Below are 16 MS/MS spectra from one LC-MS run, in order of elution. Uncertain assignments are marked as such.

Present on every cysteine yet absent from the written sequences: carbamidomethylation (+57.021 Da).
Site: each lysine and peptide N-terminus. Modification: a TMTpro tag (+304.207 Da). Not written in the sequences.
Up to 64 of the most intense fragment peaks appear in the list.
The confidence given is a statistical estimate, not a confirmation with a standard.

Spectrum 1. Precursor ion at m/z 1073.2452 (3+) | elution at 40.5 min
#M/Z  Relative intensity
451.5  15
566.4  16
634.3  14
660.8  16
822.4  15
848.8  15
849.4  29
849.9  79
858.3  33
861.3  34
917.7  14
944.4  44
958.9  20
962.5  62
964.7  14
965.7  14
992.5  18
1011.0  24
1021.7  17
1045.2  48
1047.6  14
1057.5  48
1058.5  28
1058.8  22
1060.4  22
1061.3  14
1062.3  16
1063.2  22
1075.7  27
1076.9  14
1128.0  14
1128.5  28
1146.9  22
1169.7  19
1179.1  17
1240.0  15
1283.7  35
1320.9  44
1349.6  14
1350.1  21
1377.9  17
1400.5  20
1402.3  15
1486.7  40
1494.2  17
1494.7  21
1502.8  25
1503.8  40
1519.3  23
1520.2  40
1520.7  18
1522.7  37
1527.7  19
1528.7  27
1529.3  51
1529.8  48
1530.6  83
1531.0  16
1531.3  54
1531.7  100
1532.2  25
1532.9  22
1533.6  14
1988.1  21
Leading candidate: not identified

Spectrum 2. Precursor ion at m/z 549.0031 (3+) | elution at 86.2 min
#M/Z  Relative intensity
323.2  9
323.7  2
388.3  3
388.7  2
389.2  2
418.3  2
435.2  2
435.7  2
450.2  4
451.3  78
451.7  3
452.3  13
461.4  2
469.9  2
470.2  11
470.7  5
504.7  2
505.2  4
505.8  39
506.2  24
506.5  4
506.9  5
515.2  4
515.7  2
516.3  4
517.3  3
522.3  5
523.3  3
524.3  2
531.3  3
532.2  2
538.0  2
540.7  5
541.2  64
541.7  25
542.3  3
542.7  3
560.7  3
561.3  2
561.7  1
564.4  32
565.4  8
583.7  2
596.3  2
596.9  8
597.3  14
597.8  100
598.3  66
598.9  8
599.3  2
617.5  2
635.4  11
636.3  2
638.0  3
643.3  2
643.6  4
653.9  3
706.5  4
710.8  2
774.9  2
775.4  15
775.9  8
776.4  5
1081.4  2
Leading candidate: VQPFYAALK - very strong, 99%
Modified residues: only the fixed ones
Molecular formula: C67[13C]14H127N13[15N]4O18
Theoretical neutral mass: 1643.9896 Da
Error: -1.3 ppm
Order not fixed by the main ion series: V1-Y5
Explained peaks: y1 451.3, b5^2 470.2, b6^2 505.8, b2-NH3 515.2, b7^2 541.2, y2 564.4, y2+i 565.4, b8^2 597.8, y3 635.4, y3+i 636.3, y4 706.5, b7 1081.4

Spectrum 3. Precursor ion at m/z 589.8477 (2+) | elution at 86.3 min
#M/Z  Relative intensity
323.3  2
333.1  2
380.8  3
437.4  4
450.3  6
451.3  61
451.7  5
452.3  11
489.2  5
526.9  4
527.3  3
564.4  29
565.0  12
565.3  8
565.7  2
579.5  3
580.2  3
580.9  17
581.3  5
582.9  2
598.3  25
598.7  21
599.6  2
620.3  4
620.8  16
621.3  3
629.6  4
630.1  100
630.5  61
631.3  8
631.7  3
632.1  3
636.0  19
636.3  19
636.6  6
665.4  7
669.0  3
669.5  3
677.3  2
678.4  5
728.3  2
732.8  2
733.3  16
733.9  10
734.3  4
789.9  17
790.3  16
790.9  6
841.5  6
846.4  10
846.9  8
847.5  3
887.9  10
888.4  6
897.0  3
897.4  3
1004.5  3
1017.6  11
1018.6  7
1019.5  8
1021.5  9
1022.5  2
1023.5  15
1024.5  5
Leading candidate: M(ox)PALLSAR - weak, 55% / anything else - weak, 45%
Explained peaks: y3 333.1, prec-H2O^2 580.9, b3 620.3, y6 630.1, b4 733.3, b5 846.4, b7 1004.5

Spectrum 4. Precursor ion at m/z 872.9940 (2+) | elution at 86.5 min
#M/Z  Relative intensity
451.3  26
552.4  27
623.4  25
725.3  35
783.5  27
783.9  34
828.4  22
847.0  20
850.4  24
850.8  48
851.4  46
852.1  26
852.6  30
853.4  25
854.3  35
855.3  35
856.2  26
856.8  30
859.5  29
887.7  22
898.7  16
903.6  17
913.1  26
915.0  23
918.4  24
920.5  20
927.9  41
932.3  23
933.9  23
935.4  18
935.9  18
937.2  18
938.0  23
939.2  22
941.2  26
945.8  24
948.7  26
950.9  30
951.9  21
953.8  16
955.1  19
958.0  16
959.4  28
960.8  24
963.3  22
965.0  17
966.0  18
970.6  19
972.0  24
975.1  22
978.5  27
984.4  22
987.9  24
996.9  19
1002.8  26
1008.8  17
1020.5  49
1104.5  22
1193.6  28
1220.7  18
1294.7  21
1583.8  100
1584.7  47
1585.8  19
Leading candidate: GYSIFSYATK - very strong, 99%
Modified residues: only the fixed ones
Molecular formula: C70[13C]14H127N13[15N]4O22
Theoretical neutral mass: 1743.9693 Da
Error: +2.4 ppm
Protein's organism: Macaca mulatta
Order not fixed by the main ion series: G1-Y2, S3-I4, F5-S6
Explained peaks: y1 451.3, y2 552.4, y3 623.4, b4 725.3, b5-H2O 854.3, b6 959.4, y6 1020.5, b7-H2O 1104.5, b8 1193.6, y8 1220.7, b9 1294.7

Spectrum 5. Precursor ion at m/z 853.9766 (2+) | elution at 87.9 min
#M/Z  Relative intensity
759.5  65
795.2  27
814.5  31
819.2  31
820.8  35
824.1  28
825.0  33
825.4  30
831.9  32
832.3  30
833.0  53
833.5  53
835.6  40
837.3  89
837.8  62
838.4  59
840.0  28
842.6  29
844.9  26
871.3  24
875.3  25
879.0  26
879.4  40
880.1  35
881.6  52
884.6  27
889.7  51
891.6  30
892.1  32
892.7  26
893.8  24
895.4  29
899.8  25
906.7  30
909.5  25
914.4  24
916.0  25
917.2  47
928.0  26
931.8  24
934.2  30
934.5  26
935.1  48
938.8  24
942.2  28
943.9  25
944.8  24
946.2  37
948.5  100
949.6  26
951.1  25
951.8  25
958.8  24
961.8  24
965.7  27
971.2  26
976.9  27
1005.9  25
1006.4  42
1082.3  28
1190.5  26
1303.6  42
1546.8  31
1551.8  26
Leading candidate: VIIEPGMPLYDR - strong, 90%
Modified residues: only the fixed ones
Molecular formula: C72[13C]7H128N16[15N]2O21S
Theoretical neutral mass: 1705.9398 Da
Error: -0.7 ppm
Order not fixed by the main ion series: I3-E4, P5-R12
Explained peaks: b4 759.5, prec-H2O^2 844.9, b6-H2O 895.4, y8 948.5, y8+i 949.6, y10 1190.5, y11 1303.6

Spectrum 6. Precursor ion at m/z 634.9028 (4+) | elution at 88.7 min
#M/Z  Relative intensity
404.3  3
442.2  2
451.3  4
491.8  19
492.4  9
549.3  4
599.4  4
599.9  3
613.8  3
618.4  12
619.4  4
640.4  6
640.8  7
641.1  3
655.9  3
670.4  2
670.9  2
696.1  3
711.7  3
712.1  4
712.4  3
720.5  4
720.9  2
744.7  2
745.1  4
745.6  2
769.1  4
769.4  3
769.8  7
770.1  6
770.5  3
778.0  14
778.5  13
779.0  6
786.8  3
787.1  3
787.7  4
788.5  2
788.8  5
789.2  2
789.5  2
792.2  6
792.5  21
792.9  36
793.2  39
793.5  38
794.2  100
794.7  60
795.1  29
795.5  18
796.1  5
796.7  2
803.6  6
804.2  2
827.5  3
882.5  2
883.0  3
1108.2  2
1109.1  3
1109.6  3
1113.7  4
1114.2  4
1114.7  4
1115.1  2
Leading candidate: VVDKFLEDVKK - strong, 90%
Modified residues: only the fixed ones
Molecular formula: C93[13C]28H202N18[15N]8O30
Theoretical neutral mass: 2535.5782 Da
Error: +1.5 ppm
Order not fixed by the main ion series: V2-D3, K4-D8, V9-K10
Explained peaks: b1 404.3, y1 451.3, y3^2 491.8, b3 618.4, b3+i 619.4, b8^2 778.0

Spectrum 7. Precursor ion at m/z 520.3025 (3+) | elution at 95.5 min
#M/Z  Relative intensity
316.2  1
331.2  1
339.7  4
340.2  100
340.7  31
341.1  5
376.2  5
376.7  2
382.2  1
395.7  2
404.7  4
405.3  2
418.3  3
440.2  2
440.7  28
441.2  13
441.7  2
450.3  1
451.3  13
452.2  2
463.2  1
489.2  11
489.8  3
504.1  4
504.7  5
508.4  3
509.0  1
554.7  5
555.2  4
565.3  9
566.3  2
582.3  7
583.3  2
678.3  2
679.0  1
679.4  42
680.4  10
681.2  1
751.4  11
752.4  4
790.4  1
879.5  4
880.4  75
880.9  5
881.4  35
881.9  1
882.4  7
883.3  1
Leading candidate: LFWEPMK - very strong, 99%
Modified residues: only the fixed ones
Molecular formula: C63[13C]14H117N11[15N]4O16S
Theoretical neutral mass: 1557.8875 Da
Error: -1.1 ppm
Order not fixed by the main ion series: none
Explained peaks: y3^2 340.2, y4^2 404.7, b1 418.3, b4^2 440.7, y1 451.3, y1+i 452.2, b6^2 554.7, b2 565.3, b2+i 566.3, y2 582.3, y2+i 583.3, y3 679.4, y3+i 680.4, b3 751.4, b3+i 752.4, b4 880.4

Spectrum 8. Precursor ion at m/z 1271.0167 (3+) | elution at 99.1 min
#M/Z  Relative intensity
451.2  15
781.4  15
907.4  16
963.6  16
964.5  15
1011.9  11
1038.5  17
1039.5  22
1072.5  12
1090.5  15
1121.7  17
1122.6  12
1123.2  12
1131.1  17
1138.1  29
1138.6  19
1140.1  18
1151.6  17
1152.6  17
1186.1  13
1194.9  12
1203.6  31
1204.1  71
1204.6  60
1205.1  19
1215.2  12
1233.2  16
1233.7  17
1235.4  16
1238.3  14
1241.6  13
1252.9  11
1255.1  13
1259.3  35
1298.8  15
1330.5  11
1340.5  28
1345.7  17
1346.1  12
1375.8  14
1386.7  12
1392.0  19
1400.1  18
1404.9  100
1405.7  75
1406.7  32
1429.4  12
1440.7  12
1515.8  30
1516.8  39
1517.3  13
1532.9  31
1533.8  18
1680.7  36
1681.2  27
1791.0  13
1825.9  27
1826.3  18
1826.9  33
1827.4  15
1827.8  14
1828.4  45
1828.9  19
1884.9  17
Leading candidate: no peptide assigned

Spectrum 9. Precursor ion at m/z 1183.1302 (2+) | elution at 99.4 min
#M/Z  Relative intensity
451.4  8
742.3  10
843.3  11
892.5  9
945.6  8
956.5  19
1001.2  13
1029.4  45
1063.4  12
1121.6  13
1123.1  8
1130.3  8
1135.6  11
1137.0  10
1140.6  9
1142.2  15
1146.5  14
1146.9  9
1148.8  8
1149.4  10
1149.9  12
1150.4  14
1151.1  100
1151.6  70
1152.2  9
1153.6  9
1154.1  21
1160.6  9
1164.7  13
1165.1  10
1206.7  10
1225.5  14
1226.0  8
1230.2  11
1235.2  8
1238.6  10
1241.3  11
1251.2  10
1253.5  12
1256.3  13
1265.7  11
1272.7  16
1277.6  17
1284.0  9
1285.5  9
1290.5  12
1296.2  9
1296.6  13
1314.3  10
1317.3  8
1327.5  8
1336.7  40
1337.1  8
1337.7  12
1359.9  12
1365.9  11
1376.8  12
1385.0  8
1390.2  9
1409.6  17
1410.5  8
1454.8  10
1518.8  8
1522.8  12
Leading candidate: YCNTWPVAISM(ox)LASK - very strong, 99%
Modified residues: oxidation on M11
Molecular formula: C94[13C]14H171N21[15N]4O29S2
Theoretical neutral mass: 2364.2467 Da
Error: -0.4 ppm
Protein's organism: Macaca mulatta
Order not fixed by the main ion series: Y1-N3, P6-V7, S10-S14
Explained peaks: y1 451.4, b3 742.3, b4 843.3, y6 956.5, b5 1029.4, y8 1140.6, b7 1225.5, b8 1296.6, y10 1336.7, b9 1409.6, b9+i 1410.5, y11 1522.8

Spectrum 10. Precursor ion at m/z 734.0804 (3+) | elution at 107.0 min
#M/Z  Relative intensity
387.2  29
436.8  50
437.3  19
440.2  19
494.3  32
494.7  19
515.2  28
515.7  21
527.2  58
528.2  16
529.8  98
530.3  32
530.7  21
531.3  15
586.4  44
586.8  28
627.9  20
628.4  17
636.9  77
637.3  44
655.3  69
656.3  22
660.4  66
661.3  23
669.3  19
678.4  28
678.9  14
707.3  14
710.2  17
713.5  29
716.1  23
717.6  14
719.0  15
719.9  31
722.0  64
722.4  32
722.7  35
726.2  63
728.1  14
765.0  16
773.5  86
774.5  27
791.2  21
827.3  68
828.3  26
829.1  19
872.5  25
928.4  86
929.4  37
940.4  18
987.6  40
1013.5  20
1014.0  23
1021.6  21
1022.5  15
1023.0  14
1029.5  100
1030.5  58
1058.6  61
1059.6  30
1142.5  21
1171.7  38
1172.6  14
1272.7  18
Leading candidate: IIEIVDAITTTAQSHQR - very strong, 99%
Modified residues: only the fixed ones
Molecular formula: C89[13C]7H163N25[15N]2O31
Theoretical neutral mass: 2199.2184 Da
Error: +0.4 ppm
Protein's organism: Macaca mulatta
Order not fixed by the main ion series: I1-E3, I4-V5, H15-Q16
Explained peaks: y3 440.2, y9^2 515.2, y4 527.2, y4+i 528.2, b8^2 586.4, b9-H2O^2 627.9, b9^2 636.9, y5 655.3, y5+i 656.3, b3 660.4, b3+i 661.3, b10-H2O^2 678.4, y6 726.2, prec-H2O^3 728.1, b4 or b12^2 773.5, y7 827.3, y7+i 828.3, b5 872.5, y8 928.4, y8+i 929.4, b15-H2O^2 940.4, b6 987.6, b16^2 1014.0, y9 1029.5, y9+i 1030.5, b7 1058.6, b7+i 1059.6, y10 1142.5, b8 1171.7, b8+i 1172.6, b9 1272.7

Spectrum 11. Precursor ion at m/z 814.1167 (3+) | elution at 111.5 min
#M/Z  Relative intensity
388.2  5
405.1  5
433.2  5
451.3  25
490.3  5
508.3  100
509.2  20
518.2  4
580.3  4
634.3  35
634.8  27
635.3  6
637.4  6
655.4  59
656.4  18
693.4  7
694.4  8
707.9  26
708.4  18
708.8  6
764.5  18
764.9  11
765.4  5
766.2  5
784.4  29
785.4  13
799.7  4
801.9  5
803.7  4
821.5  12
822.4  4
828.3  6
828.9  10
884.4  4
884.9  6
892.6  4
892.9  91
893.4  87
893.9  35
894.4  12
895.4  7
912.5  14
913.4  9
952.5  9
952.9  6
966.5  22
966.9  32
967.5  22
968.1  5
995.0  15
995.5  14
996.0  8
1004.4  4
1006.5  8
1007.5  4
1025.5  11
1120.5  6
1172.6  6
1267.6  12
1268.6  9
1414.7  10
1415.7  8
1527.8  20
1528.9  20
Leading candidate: QFLQGQNFFLQEFGK picked at isotope +1 - strong, 90%
Modified residues: only the fixed ones
Molecular formula: C103[13C]14H173N23[15N]4O29
Theoretical neutral mass: 2438.3244 Da
Order not fixed by the main ion series: Q1-F2, G5-Q6
Explained peaks: y1 451.3, y2-H2O 490.3, y2 508.3, y2+i 509.2, b2 580.3, b8^2 634.3, y3-H2O 637.4, y3 655.4, y3+i 656.4, b3 693.4, b9^2 707.9, b10^2 764.5, y4 784.4, y4+i 785.4, b4 821.5, b4+i 822.4, b11^2 828.9, b12^2 892.9, y5 912.5, y5+i 913.4, b13^2 966.9, b14^2 or y14-H2O^2 995.0, b6 1006.5, y6 1025.5, b7 1120.5, y7 1172.6, b8 1267.6, b8+i 1268.6, b9 1414.7, b10 1527.8, b10+i 1528.9

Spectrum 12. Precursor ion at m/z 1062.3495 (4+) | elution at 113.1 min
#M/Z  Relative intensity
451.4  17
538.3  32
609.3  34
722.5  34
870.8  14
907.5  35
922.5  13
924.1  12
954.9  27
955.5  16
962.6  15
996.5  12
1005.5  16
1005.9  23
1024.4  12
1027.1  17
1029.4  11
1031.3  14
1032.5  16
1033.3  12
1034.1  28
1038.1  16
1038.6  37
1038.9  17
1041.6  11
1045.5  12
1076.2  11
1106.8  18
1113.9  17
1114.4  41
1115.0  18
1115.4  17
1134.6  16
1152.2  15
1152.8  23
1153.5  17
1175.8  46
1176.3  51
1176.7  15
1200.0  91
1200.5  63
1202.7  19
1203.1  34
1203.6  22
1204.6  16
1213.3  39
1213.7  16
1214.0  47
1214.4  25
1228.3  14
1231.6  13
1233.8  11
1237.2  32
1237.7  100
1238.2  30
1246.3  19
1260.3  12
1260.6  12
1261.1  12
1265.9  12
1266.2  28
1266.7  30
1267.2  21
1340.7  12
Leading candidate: KNPREDYLDVYVFGVGPLVDQVNINALASK - strong, 95%
Modified residues: only the fixed ones
Molecular formula: C175[13C]21H312N42[15N]6O55
Theoretical neutral mass: 4245.3619 Da
Error: +1.6 ppm
Order not fixed by the main ion series: K1-V15, G16-V22, N23-I24
Explained peaks: y1 451.4, y2 538.3, y3 609.3, y4 722.5, y6 907.5, y15^2 922.5, b20^3 or y16-H2O^2 962.6, b22^3 1038.6, y8 1134.6, b25^3 1152.2, b26^3 1175.8, b15^2 1203.1, b27^3 1213.3, y9 or b5 1233.8, b28^3 1237.2, b29^3 1266.2

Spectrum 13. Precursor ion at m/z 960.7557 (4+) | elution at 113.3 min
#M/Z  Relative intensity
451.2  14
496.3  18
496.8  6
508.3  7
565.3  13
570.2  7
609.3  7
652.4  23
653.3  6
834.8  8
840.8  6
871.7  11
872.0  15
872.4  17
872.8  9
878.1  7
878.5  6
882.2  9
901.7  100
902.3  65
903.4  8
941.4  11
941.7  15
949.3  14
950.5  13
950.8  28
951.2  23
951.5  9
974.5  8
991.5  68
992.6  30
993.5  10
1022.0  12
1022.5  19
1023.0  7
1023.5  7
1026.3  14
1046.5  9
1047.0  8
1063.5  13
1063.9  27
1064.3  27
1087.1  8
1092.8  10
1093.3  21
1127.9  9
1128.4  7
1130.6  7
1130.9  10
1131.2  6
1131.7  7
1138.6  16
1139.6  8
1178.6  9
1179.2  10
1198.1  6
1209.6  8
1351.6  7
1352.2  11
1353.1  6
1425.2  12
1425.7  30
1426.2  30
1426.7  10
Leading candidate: FNVLHWHIVDDQSFPYQSIAFPELSNK - strong, 90%
Modified residues: only the fixed ones
Molecular formula: C168[13C]14H265N39[15N]4O48
Theoretical neutral mass: 3838.9968 Da
Error: -0.8 ppm
Order not fixed by the main ion series: F1-F14, P15-I19, P22-L24
Explained peaks: y1 451.2, y6^2 496.3, y2 565.3, y3 652.4, y3+i 653.3, b20^3 901.7, y6-NH3 974.5, y6 991.5, y6+i 992.6, b14^2 1022.5, y7 1138.6, y7+i 1139.6, y8 1209.6, b21^2 1425.7

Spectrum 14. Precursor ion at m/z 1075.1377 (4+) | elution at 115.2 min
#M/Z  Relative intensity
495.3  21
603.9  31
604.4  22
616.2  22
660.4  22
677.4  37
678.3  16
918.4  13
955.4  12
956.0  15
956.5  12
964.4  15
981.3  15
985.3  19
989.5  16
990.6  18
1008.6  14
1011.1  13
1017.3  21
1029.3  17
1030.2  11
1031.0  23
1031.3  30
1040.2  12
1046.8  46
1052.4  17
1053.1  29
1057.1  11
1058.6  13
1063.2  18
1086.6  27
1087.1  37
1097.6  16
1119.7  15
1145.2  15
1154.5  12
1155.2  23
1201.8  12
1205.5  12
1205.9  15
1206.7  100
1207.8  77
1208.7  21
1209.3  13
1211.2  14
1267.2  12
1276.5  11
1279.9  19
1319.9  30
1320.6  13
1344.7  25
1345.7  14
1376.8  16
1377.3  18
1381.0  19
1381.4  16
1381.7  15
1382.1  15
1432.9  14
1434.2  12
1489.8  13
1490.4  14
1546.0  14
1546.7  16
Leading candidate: VAEGTQVLELPFKGDDITMVLILPKPEK - strong, 90%
Modified residues: only the fixed ones
Molecular formula: C173[13C]28H334N36[15N]8O54S
Theoretical neutral mass: 4296.5165 Da
Error: +1.2 ppm
Order not fixed by the main ion series: V1-E3, G4-V7, L8-L10, P11-K13, G14-D15, T18-V20, P24-K25, P26-K28
Explained peaks: y5^2 603.9, b3 604.4, y3-NH3 or y6^2 660.4, y3 677.4, y3+i 678.3, b7 989.5, b13^2 1011.1, y13^2 1053.1, b16^2 1154.5, y5 1206.7, y5+i 1207.8, b17^2 1211.2, y6 1319.9, b10 1344.7, b10+i 1345.7, b20^2 1376.8, y7 1432.9, b22^2 1489.8, y8 1546.0

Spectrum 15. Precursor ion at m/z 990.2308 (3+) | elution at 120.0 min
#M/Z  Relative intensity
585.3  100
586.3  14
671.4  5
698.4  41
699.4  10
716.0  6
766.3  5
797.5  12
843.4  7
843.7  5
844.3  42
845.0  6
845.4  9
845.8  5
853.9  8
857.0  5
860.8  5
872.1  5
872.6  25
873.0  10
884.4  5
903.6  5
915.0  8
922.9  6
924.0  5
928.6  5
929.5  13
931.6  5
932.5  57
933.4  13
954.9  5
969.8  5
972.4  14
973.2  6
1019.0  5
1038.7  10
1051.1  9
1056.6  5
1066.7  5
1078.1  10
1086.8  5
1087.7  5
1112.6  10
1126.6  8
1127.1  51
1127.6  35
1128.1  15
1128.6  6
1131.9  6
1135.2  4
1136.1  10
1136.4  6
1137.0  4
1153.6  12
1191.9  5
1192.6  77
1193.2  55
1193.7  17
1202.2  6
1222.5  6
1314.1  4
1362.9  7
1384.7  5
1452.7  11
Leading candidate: AAVAAMLPPEEFIVLLDSVLPEIAR - strong, 90%
Modified residues: only the fixed ones
Molecular formula: C131[13C]7H227N29[15N]2O38S
Theoretical neutral mass: 2967.6680 Da
Error: +0.9 ppm
Order not fixed by the main ion series: A1-L7, F12-V14, L16-D17, P21-R25
Explained peaks: y5 585.3, y5+i 586.3, y6 698.4, y6+i 699.4, y7 797.5, b14^2 872.6, y8 884.4, b15^2 929.5, b7 932.5, b7+i 933.4, y18^2 1019.0, b18-H2O^2 or b18-NH3^2 1078.1, b18^2 1086.8, y10 1112.6, b9 1126.6, b19-H2O^2 1127.1, b19^2 1136.1, b20^2 1192.6, b11 1384.7

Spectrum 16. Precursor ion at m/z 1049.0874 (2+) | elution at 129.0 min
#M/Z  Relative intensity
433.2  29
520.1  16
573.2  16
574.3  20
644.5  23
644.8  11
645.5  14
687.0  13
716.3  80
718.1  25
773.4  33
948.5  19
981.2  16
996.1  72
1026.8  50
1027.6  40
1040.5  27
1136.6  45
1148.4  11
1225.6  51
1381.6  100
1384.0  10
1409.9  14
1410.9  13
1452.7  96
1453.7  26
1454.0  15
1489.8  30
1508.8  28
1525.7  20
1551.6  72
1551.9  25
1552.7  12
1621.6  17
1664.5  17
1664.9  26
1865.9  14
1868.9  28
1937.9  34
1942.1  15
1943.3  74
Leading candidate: QIVAGVNYFLDVELGR - very strong, 99%
Modified residues: only the fixed ones
Molecular formula: C90[13C]7H154N22[15N]2O27
Theoretical neutral mass: 2096.1591 Da
Error: +0.6 ppm
Protein's organism: Macaca mulatta
Order not fixed by the main ion series: N7-Y8, F9-L10, V12-L14, G15-R16
Explained peaks: b1 433.2, y5 573.2, b4 716.3, b5 773.4, y8 948.5, y10 1225.6, y12 1381.6, b10 1409.9, b10+i 1410.9, y13 1452.7, y13+i 1453.7, y14 1551.6, y15 1664.9, b14 1865.9

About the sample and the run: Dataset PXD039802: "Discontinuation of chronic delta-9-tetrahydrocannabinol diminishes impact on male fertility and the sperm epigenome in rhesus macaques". The material is from Macaca mulatta. Experimental condition: run type: fraction series; material: seminal fluid; mixed conditions: pre-THC, moderate THC, heavy THC and post-discontinuation samples plus pooled reference. The digestion used trypsin. Acquisition was done on Orbitrap Fusion. MS2 resolution: low (0.5 m/z tolerance).